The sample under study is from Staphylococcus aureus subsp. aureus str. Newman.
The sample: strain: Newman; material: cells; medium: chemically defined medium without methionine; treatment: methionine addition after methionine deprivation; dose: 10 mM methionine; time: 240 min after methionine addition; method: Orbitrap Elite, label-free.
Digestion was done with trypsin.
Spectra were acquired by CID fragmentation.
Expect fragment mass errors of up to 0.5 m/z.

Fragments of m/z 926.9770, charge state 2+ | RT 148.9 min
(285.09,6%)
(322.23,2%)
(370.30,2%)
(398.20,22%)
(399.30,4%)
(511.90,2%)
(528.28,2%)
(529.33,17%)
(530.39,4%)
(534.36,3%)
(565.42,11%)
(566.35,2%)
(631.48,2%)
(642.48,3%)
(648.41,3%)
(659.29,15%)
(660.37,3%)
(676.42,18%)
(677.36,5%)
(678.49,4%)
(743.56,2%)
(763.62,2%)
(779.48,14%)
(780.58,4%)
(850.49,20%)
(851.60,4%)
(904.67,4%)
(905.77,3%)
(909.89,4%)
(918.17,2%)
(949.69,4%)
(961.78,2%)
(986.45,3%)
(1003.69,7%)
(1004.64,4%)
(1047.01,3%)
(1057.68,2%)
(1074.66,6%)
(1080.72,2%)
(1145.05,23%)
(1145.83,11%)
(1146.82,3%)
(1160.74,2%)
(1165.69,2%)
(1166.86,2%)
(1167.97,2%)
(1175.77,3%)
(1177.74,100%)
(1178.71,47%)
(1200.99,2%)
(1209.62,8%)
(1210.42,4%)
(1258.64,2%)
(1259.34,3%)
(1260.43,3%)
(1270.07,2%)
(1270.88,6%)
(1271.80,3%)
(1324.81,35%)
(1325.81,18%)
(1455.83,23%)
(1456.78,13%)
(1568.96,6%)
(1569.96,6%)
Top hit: [Carbamidomethyl]-LNIMFPMVATINEFR
Posterior probability: 0.70
Neutral mass: 1851.939 Da
Fragment ions: y2 322.23, a3 370.30, b3 398.20, b3 isotope 399.30, b4 529.33, b4 isotope 530.39, y4 565.42, y4 isotope 566.35, a5 648.41, b5-NH3 659.29, b5 676.42, b5 isotope 677.36, y5 678.49, y6 779.48, y6 isotope 780.58, y7 850.49, y7 isotope 851.60, b7 904.67, b7 isotope 905.77, y8 949.69, b8 1003.69, b8 isotope 1004.64, b9-NH3 1057.68, b9 1074.66, y9 1080.72, y10-NH3 1160.74, b10 1175.77, y10 1177.74, y10 isotope 1178.71, b11-H2O 1270.88, y11 1324.81, y11 isotope 1325.81, y12 1455.83, y12 isotope 1456.78, y13 1568.96, y13 isotope 1569.96